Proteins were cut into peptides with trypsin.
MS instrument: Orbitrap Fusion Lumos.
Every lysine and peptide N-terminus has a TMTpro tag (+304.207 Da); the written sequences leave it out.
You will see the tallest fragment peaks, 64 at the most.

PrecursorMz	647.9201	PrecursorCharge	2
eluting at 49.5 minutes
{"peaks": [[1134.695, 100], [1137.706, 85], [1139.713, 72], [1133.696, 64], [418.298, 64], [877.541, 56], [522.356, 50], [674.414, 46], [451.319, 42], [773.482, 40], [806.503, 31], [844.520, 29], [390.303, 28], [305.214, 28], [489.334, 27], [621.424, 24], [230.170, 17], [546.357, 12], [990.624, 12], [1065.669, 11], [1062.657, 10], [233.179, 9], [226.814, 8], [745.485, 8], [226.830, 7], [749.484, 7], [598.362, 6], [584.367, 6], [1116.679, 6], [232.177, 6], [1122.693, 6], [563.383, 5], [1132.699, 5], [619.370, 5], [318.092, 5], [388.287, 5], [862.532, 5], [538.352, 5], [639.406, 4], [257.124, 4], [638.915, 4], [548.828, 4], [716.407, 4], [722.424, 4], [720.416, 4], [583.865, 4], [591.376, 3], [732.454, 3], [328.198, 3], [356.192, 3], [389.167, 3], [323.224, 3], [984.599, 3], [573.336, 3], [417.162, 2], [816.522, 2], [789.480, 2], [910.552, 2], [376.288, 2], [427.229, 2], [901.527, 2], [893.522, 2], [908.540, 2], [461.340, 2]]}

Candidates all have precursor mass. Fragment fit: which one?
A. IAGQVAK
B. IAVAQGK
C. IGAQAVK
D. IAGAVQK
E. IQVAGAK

A fits best. Tally of matched b and y ions: 12 for A, 6 for B, 8 for C, 8 for D and 8 for E.

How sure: 99%
Identified fragments:
- internal AGQ, 257.124
- whole tag, 305.214
- internal AGQV, 356.192
- a1, 390.303
- b1, 418.298
- y1, 451.319
- a2, 461.340
- b2, 489.334
- y2, 522.356
- b3, 546.357
- y3, 621.424
- precursor-H2O 2+, 638.915
- precursor-NH3 2+, 639.406
- b4, 674.414
- y4-NH3, 732.454
- a5, 745.485
- y4, 749.484
- b5, 773.482
- y5-NH3, 789.480
- y5, 806.503
- a6, 816.522
- b6, 844.520
- y6, 877.541